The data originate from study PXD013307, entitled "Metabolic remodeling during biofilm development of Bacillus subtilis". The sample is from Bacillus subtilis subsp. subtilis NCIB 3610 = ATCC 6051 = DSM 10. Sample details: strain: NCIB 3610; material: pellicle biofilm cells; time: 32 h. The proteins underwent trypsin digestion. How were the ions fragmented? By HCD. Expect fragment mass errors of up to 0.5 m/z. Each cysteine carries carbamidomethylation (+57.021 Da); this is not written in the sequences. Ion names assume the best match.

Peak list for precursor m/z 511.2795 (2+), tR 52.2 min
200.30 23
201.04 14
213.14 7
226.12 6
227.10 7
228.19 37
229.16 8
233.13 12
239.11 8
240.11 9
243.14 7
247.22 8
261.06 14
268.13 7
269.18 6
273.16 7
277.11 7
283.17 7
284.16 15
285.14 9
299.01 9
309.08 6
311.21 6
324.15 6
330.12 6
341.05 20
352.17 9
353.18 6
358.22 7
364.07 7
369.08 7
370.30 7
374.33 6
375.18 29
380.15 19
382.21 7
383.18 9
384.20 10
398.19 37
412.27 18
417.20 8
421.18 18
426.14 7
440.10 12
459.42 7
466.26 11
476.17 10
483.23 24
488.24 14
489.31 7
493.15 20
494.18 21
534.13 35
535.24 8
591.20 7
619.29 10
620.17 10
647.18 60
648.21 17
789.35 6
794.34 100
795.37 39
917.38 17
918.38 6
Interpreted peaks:
y3 421.18
y4 534.13
y5 647.18
y5^2 324.15
y6 794.34
y6^2 398.19
b2 228.19
b3 375.18
b4 488.24
y2-NH3 273.16
b3-NH3 358.22
y4 M+1 535.24
y5 M+1 648.21
y6 M+1 795.37
Interpretation: NLFLLMDR
Assignment confidence: highly likely, 90%
Mods: none; Monoisotopic mass: 1020.5426 Da; Intensity explained: 45%; Bond coverage: 4 of 7; Source protein: Uncharacterized protein YeaD (yeaD, P94475); Species: Bacillus subtilis; Neutral mass: 1020.544 Da; Order taken from the database: N1-L2, M6-R8